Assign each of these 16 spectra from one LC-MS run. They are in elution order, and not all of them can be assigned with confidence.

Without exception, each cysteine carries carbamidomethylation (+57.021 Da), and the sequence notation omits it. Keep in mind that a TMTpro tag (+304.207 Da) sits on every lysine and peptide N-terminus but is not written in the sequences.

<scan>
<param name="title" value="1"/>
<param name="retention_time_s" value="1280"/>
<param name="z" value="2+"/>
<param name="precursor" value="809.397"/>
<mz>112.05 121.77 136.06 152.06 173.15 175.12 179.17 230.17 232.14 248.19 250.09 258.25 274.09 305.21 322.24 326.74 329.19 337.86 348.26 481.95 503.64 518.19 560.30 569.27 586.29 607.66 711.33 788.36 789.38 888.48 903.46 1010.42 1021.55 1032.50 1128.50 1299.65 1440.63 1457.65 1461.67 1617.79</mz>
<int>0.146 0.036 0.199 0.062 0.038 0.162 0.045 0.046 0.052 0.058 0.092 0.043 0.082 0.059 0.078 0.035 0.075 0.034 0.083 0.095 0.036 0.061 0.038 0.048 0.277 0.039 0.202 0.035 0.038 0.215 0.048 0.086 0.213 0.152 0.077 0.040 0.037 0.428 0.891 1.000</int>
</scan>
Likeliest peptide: GQGGGGGAGEPGGAER (80%)
Neutral mass: 1616.779 Da
Fragment matches: 175.12: y1, 305.21: intact tag, 569.27: y6-NH3, 586.29: y6, 903.46: b9, 1032.50: b10, 1128.50: y14, 1617.79: precursor

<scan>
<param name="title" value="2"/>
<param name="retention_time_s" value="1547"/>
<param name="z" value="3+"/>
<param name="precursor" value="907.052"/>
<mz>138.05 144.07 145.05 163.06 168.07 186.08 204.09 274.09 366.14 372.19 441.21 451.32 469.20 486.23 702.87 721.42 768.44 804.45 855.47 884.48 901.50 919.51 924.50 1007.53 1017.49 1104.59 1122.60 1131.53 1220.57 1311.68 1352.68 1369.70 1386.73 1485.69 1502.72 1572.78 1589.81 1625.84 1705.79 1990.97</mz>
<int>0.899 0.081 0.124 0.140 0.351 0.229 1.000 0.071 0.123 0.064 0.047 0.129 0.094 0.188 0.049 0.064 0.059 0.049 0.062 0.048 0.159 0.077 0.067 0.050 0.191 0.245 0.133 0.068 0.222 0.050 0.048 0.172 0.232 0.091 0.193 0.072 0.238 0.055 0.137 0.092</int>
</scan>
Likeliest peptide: unknown
Neutral mass: 2718.134 Da

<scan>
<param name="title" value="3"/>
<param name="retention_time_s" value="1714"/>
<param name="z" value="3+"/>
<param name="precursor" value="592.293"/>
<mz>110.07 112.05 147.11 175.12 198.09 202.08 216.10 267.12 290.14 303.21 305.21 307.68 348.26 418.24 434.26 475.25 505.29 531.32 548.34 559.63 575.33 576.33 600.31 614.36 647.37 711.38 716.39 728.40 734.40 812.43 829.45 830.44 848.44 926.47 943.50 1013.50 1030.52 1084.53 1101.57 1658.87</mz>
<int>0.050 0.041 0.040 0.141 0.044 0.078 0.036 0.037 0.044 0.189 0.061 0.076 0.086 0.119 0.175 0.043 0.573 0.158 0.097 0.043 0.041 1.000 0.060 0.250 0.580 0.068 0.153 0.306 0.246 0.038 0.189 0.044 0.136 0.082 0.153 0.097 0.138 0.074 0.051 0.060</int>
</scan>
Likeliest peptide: M(+15.99)TSTGQDSSTRQR (55%)
Neutral mass: 1773.857 Da
Fragment matches: 175.12: y1, 305.21: intact tag, 576.33: b3-CH4SO, 647.37: y5, 716.39: y6-H2O, 734.40: y6, 926.47: b6

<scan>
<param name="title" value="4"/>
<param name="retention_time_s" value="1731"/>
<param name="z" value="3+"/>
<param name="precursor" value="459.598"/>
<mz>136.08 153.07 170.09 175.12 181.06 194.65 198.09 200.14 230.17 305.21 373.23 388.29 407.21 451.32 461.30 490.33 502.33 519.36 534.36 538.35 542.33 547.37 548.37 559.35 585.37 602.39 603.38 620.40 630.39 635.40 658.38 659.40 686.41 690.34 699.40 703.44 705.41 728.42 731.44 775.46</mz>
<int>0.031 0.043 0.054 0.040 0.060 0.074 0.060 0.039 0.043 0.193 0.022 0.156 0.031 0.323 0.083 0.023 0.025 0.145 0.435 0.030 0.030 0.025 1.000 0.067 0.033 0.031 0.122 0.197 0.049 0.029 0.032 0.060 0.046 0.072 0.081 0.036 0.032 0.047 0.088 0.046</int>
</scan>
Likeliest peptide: LNAAAT(+79.97)K (55%)
Neutral mass: 1375.772 Da
Fragment matches: 305.21: intact tag, 451.32: y1, 534.36: y2-H3PO4, 585.37: b3-H2O, 603.38: b3, 728.42: b5-NH3

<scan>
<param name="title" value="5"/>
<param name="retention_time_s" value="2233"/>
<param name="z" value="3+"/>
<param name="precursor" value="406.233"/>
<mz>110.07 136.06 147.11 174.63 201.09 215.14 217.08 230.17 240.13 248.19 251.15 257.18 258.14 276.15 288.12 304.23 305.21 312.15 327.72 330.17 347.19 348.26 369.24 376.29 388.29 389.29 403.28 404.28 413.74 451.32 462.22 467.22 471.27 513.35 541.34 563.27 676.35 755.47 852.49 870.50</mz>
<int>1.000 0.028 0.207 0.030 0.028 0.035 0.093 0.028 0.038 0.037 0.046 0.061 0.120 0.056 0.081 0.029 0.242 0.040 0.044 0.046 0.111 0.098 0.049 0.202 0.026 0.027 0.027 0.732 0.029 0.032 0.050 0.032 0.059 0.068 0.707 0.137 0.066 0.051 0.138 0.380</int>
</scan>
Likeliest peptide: unidentified
Neutral mass: 1215.677 Da

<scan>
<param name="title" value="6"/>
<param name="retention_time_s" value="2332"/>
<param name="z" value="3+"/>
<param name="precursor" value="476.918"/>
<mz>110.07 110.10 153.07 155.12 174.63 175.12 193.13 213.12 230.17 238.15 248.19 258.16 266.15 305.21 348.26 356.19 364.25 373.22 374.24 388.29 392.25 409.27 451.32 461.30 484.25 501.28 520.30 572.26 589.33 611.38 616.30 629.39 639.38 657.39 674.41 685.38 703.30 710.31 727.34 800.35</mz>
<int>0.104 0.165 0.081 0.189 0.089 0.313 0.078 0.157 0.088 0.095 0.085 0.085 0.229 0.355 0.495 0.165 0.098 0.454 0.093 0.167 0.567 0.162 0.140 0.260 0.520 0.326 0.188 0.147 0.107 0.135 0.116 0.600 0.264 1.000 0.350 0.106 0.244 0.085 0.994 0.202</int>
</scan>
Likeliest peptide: unassigned
Neutral mass: 1427.732 Da

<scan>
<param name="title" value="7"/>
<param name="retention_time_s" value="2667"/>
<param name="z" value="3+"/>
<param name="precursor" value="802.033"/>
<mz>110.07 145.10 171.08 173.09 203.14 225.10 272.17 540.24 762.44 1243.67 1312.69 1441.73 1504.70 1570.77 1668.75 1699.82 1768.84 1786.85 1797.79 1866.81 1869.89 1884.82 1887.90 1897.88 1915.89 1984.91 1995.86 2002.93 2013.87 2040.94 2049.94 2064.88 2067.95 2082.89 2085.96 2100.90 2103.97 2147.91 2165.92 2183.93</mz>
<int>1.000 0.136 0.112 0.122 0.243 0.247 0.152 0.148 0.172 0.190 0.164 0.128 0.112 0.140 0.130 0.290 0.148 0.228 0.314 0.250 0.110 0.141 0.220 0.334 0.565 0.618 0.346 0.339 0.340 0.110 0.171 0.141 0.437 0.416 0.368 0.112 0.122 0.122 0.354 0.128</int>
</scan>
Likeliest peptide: none found
Neutral mass: 2403.077 Da

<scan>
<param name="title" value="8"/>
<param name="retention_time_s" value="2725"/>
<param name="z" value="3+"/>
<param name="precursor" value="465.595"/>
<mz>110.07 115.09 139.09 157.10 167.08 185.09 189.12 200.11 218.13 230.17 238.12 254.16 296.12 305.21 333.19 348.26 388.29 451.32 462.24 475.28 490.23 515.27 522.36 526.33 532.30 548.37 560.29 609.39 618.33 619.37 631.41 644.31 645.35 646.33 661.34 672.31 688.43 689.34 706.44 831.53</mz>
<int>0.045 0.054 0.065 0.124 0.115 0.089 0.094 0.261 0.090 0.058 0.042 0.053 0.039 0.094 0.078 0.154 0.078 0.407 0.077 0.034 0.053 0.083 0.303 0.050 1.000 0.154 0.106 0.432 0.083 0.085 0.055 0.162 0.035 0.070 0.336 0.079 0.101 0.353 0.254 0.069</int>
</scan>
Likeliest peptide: CSHSPAK (25%) or CSHPSAK (5%)
These differ by one swap of neighbours.
Neutral mass: 1393.763 Da
Fragment matches, taking the likeliest candidate: 110.07: imm H, 305.21: intact tag, 451.32: y1, 522.36: y2, 661.34: a3, 688.43: y4-H2O, 689.34: b3, 706.44: y4

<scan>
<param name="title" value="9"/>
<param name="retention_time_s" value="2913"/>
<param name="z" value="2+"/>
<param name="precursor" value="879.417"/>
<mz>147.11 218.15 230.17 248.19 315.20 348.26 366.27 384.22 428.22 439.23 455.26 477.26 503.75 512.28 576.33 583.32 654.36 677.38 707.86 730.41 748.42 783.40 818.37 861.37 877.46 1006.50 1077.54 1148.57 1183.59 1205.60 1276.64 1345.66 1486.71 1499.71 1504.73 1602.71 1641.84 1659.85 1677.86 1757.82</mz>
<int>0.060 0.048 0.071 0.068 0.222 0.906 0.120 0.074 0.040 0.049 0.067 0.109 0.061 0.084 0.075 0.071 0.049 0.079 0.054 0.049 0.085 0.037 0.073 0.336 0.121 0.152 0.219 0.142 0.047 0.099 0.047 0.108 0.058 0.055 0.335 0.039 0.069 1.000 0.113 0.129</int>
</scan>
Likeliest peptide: no peptide assigned
Neutral mass: 1756.819 Da

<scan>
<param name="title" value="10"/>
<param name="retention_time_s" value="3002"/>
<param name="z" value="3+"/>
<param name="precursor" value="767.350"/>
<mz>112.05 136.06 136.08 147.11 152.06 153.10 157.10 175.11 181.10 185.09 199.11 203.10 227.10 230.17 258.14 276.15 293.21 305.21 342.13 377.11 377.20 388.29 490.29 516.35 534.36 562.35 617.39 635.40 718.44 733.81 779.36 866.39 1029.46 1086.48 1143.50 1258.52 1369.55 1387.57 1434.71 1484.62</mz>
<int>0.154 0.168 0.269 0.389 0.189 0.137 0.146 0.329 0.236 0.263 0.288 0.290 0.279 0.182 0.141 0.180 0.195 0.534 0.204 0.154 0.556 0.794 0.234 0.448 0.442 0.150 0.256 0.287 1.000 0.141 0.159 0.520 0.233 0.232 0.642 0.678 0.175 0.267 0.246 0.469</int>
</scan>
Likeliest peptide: no confident match
Neutral mass: 2299.028 Da

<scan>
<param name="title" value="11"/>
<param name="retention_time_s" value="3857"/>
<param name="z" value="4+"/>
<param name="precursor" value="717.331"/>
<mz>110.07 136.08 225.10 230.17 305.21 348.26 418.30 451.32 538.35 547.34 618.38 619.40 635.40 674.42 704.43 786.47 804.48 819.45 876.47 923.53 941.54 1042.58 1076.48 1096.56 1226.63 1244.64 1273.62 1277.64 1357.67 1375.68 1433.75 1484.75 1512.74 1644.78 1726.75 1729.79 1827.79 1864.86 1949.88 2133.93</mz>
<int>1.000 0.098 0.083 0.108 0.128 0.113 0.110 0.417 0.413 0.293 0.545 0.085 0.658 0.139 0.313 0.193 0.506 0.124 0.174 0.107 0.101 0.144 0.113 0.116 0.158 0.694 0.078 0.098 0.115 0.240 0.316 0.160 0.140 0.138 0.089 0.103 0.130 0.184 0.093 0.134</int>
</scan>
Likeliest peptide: LEAVSHTSDMHCGYGDS(+79.97)PSK (99%)
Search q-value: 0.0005
Neutral mass: 2865.295 Da
Fragment matches: 110.07: imm H, 136.08: imm Y, 225.10: int. SH, 305.21: intact tag, 418.30: b1, 451.32: y1, 538.35: y2, 547.34: b2, 618.38: b3, 635.40: y3, 704.43: y4-H3PO4, 786.47: b5-H2O, 804.48: b5, 819.45: y5-H3PO4, 876.47: y6-H3PO4, 923.53: b6-H2O, 941.54: b6, 1042.58: b7, 1096.56: y8-H3PO4, 1226.63: b9-H2O, 1244.64: b9, 1357.67: b10-H2O, 1375.68: b10, 1484.75: a11, 1512.74: b11, 1726.75: y13-H3PO4, 1729.79: b13, 1827.79: y14-H3PO4, 1949.88: b15, 2133.93: b17-H3PO4

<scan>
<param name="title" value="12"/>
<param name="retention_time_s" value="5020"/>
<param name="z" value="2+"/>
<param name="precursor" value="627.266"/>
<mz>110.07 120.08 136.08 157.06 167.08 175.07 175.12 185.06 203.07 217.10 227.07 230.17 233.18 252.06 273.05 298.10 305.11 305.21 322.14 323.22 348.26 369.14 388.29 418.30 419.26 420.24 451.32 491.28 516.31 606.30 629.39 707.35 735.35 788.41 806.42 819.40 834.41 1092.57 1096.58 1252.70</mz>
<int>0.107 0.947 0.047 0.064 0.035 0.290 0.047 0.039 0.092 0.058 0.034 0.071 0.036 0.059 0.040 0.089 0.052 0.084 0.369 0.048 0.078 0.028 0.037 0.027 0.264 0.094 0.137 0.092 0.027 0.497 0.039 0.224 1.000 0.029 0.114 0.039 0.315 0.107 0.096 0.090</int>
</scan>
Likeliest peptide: DADEVFS(+79.97)S (90%) or DADEVFSS(+79.97) (10%)
The site of the modification is ambiguous.
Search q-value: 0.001
Neutral mass: 1252.517 Da
Fragment matches, taking the likeliest candidate: 120.08: imm F, 175.07: y2-H3PO4, 273.05: y2, 305.21: intact tag, 322.14: y3-H3PO4, 420.24: b1, 491.28: b2, 606.30: b3, 707.35: a4, 735.35: b4, 806.42: a5, 834.41: b5

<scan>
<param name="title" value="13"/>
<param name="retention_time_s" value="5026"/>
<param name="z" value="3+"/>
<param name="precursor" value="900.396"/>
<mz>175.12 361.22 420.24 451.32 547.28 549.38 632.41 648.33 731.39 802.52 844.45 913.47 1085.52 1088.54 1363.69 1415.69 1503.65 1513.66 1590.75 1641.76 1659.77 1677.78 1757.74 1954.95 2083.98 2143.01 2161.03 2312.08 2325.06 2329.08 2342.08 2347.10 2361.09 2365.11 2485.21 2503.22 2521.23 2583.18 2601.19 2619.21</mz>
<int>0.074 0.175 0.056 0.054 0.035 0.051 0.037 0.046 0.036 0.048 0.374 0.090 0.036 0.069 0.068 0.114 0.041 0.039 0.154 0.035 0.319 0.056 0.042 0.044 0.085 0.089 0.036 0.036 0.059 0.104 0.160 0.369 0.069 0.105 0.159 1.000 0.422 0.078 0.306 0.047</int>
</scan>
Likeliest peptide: DELS(+79.97)LEDSSRGDS(+79.97)PVTADVSR (98%)
Neutral mass: 2698.166 Da
Fragment matches: 175.12: y1, 361.22: y3, 420.24: b1, 547.28: y5, 648.33: y6, 731.39: b4-H3PO4, 844.45: y8, 913.47: y9-H3PO4, 1085.52: y11-H3PO4, 1088.54: b7-H3PO4, 1415.69: y14-H3PO4, 1513.66: y14, 1590.75: b12-H3PO4, 1757.74: y16

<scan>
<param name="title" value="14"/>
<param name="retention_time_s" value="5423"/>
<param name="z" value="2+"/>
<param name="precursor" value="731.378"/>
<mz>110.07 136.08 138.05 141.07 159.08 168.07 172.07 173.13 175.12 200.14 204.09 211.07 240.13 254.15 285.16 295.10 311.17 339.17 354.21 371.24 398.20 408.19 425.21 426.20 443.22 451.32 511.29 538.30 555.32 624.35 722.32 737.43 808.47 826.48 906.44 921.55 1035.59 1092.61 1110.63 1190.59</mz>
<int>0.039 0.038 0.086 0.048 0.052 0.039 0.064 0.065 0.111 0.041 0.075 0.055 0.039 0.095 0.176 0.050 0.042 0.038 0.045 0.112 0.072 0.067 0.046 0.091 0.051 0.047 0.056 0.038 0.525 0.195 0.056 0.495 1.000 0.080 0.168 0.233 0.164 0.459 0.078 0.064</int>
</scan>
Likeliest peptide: unidentified
Neutral mass: 1460.741 Da

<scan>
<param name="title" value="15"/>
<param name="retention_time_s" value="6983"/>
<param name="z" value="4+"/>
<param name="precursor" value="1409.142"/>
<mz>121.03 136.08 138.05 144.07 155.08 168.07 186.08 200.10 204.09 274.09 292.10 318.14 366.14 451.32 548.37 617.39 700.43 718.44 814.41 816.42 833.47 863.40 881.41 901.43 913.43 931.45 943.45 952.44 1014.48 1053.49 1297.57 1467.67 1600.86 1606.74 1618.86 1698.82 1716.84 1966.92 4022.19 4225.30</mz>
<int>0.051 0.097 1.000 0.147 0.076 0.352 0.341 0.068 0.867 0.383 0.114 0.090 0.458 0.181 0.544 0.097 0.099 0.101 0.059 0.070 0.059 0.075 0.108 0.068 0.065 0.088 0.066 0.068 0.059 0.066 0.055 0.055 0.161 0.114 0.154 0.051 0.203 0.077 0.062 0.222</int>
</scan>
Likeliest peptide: none found
Neutral mass: 5632.539 Da

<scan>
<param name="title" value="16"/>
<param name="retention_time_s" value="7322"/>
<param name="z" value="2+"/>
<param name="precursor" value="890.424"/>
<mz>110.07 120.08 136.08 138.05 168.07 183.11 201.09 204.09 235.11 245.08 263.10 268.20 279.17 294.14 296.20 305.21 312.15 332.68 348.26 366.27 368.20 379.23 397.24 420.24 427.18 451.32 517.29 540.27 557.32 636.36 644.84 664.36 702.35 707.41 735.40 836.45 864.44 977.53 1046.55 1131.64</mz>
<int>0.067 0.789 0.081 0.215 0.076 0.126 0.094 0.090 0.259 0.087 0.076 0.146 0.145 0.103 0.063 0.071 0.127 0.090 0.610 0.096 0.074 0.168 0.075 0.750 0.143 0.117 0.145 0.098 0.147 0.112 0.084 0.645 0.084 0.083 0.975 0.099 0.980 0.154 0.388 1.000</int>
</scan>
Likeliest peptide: DPFAELS(+79.97)LEDFL (98%)
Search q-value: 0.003
Neutral mass: 1778.833 Da
Fragment matches: 120.08: imm F, 201.09: int. AE, 235.11: int. DF-CO, 245.08: int. ED, 263.10: int. DF, 279.17: y2, 305.21: intact tag, 420.24: b1, 517.29: b2, 636.36: a3, 664.36: b3, 707.41: a4, 735.40: b4, 836.45: a5, 864.44: b5, 977.53: b6, 1046.55: b7-H3PO4

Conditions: The origin of the sample is Rattus norvegicus. Sample details: material: hippocampus; time: aged (70 weeks old at start); extract: phosphopeptide enrichment; tmt mix: ethanol gavage and water gavage rats; fraction: 11. The digesting enzyme was trypsin. MS/MS acquired on Q Exactive HF.